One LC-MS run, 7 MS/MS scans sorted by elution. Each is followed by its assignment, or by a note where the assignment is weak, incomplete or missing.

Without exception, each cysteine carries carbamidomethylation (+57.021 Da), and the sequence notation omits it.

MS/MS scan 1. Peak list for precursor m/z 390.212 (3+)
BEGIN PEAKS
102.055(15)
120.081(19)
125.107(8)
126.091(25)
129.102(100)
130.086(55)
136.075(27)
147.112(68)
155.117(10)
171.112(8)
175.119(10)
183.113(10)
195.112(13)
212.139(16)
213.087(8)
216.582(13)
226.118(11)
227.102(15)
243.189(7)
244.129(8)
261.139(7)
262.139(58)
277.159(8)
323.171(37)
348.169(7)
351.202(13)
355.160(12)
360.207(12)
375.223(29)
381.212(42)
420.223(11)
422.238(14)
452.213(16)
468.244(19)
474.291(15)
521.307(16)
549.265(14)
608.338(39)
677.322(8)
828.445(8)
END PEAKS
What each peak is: 147.11 [y1+ +K], 262.14 [y2+ +D], 375.22 [y3+ +I], 474.29 [y4+ +V], 828.45 [y7+ +PEQ], 213.09 [b2+ +[Delta:H(2)C(2)]-EG], 348.17 [b6++], 129.10 [y1-H2O+], 130.09 [y1-NH3+], 244.13 [y2-H2O+], 323.17 [b3-H2O+], 420.22 [b4-H2O+], 549.27 [b5-H2O+], 677.32 [b6-H2O+], 355.16 [internal-PEQ], 102.06 [imm(E)]
Peptide matches:
1) [Delta:H(2)C(2)]-EGKPEQVIDK [85%]

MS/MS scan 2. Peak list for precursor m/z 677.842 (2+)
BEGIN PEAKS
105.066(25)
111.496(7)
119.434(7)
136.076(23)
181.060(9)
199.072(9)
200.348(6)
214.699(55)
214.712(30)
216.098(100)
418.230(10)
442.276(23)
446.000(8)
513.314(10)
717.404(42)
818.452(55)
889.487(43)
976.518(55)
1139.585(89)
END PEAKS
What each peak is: 442.28 [y4+], 513.31 [y5+ +A], 717.40 [y7+ +GF], 818.45 [y8+ +T], 889.49 [y9+ +A], 976.52 [y10+ +S], 1139.59 [y11+ +Y], 216.10 [b2+ +SQ], 199.07 [b2-NH3+], 136.08 [imm(Y)]
Peptide matches:
1) SQYSATGFAGPVR[Methyl] [85%]

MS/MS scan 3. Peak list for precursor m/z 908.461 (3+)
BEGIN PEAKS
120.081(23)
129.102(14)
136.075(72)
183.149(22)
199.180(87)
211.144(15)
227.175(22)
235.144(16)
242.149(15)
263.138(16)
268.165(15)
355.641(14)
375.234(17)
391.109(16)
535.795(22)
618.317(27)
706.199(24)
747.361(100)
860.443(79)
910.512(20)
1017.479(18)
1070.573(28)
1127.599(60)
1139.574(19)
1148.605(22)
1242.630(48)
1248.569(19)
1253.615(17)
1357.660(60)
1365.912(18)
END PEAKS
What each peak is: 375.23 [y3+ +VTR], 618.32 [y5+ +QD], 747.36 [y6+ +E], 860.44 [y7+ +I], 1070.57 [y9+ +PI], 535.80 [y9++], 1127.60 [y10+ +G], 1242.63 [y11+ +D], 1357.66 [y12+ +D], 227.18 [b2+ +II], 910.51 [b9+], 1139.57 [b11+ +NN[Deamidated]], 1253.62 [b12+ +N], 199.18 [a2+], 183.15 [internal-PI-CO], 211.14 [internal-PI], 242.15 [internal-IGA], 268.17 [internal-GPI], 120.08 [imm(F)]
Peptide matches:
1) IIGATAHFVNN[Deamidated]NLDDGPIIEQDVTR [55%]
2) IIGATAHFVN[Deamidated]NNLDDGPIIEQDVTR [25%]
3) IIGATAHFVNNN[Deamidated]LDDGPIIEQDVTR [5%]

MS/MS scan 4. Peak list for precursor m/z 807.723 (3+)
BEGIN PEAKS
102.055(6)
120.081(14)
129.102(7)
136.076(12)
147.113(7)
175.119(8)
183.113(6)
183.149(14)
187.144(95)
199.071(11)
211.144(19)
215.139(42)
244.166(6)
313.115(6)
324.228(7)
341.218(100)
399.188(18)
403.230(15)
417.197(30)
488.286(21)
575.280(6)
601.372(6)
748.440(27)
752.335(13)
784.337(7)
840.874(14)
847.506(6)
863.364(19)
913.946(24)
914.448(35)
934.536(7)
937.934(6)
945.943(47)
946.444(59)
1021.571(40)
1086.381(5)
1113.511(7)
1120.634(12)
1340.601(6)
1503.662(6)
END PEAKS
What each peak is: 175.12 [y1+ +R], 403.23 [y3+ +LD], 575.28 [y5+ +GD], 863.36 [y7+ +CQ], 1113.51 [y9+ +HI], 784.34 [y13++], 840.87 [y14++ +L], 945.94 [y16++ +PL], 215.14 [b2+ +TL], 417.20 [b4+ +SD], 1340.60 [y12-CH4SO+], 1503.66 [y13-CH4SO+], 752.34 [y13-CH4SO++], 913.95 [y16-CH4SO++], 399.19 [b4-H2O+], 914.45 [b16-H2O++], 187.14 [a2+], 183.15 [internal-IP-CO], 211.14 [internal-IP], 324.23 [internal-IPL], 136.08 [imm(Y)], 946.44 [y16++ isotope]
Peptide matches:
1) TLSDIPLLYGSM[Oxidation]HICQGDLDR with an M+1 precursor [99%]

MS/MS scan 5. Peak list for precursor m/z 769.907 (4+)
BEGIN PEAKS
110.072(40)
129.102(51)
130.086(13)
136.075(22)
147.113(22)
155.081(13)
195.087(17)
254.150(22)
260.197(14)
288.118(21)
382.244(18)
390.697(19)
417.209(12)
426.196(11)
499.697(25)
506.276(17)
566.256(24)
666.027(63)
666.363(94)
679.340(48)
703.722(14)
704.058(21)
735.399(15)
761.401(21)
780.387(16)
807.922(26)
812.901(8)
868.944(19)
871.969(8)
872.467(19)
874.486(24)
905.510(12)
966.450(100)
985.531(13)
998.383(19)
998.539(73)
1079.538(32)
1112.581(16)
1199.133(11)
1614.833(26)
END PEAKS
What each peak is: 147.11 [y1+ +K], 260.20 [y2+ +I], 761.40 [y7+], 874.49 [y8+ +L], 506.28 [y9++ +H], 1614.83 [y14+], 807.92 [y14++], 871.97 [y15++ +K], 998.54 [y18++ +PGV], 666.03 [y18+++], 703.72 [y19+++ +I], 195.09 [b2+ +HG], 566.26 [b5+ +LEE], 679.34 [b6+ +I], 780.39 [b7+ +T], 390.70 [b7++], 966.45 [b9+ +AD], 1079.54 [b10+ +I], 129.10 [y1-H2O+], 130.09 [y1-NH3+], 417.21 [b8-H2O++], 155.08 [internal-PG], 254.15 [internal-PGV], 288.12 [internal-TAD], 382.24 [internal-PGVK], 110.07 [imm(H)], 136.08 [imm(Y)], 666.36 [y18+++ isotope], 704.06 [y19+++ isotope], 872.47 [y15++ isotope]
Peptide matches:
1) HGLEEITADIPGVKPEYLTHLDESGIIK with an M+2 precursor [99%]

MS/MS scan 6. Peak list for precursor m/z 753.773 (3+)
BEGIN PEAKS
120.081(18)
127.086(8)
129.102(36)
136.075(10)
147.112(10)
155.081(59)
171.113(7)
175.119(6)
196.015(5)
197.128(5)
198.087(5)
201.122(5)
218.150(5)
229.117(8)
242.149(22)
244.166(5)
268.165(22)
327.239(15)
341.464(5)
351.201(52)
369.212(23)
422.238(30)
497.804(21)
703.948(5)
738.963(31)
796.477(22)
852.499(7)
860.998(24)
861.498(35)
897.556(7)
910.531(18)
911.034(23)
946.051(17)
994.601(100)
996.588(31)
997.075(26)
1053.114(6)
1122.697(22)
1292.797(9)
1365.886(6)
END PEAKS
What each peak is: 175.12 [y1+ +R], 897.56 [y8+], 994.60 [y9+ +P], 497.80 [y9++], 1122.70 [y10+ +K], 1292.80 [y12+ +GI], 738.96 [y14++ +AL], 796.48 [y15++ +D], 861.00 [y16++ +E], 910.53 [y17++ +V], 946.05 [y18++ +A], 1053.11 [y20++ +IT], 155.08 [b2+ +[Delta:H(2)C(2)]-AG], 268.17 [b3+ +I], 369.21 [b4+ +T], 351.20 [b4-H2O+], 422.24 [b5-H2O+], 127.09 [a2+], 171.11 [internal-GI], 201.12 [internal-VE-CO], 229.12 [internal-VE], 242.15 [internal-ALG], 861.50 [y16++ isotope], 911.03 [y17++ isotope]
Peptide matches:
1) [Delta:H(2)C(2)]-AGITAVEDALGIKPPLNALLTR [85%]

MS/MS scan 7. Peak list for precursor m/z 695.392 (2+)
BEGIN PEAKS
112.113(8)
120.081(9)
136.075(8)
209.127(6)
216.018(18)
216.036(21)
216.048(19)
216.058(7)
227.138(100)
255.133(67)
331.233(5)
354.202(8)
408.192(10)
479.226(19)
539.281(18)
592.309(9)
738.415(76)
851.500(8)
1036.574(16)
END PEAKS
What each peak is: 331.23 [y3+ +AIK], 738.42 [y6+ +PYF], 851.50 [y7+ +I], 1036.57 [y9+ +NA], 255.13 [b2+ +[Delta:H(2)C(2)]-DL], 354.20 [b3+ +V], 539.28 [b5+ +NA], 227.14 [a2+], 408.19 [internal-PYF], 479.23 [internal-PYFA], 592.31 [internal-PYFAI], 120.08 [imm(F)], 136.08 [imm(Y)]
Peptide matches:
1) [Delta:H(2)C(2)]-DLVNAIPYFAIK [40%]

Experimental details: Sample origin: Nautilia sp. PV-1. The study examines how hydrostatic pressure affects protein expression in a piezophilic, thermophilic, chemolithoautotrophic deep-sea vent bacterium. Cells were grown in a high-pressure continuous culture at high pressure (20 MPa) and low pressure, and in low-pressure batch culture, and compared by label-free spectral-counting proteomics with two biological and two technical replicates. Proteins were subjected to digestion with trypsin. MS instrument: Q Exactive HF.